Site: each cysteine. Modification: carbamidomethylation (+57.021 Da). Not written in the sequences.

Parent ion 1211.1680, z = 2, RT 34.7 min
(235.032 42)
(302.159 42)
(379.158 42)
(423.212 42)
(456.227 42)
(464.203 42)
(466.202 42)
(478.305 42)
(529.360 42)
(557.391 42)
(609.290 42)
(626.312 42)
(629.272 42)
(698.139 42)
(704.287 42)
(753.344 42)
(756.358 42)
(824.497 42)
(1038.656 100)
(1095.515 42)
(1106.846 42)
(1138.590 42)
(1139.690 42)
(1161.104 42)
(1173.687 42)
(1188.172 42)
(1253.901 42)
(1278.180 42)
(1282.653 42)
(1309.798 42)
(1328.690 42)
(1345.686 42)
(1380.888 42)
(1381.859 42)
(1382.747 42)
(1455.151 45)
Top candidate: TYNYVDVSVAVATPTGLITPIVK (confidence 60%)
Labelled peaks: y10 (1038.656) | y11 (1139.690) | y13 (1309.798) | b3 (379.158) | y17-H2O++ (824.497) | b10-NH3 (1095.515)

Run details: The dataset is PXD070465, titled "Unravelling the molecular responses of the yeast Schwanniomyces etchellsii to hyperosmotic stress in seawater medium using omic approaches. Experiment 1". Peptides were generated by digestion with trypsin. Data were collected on TripleTOF 6600+.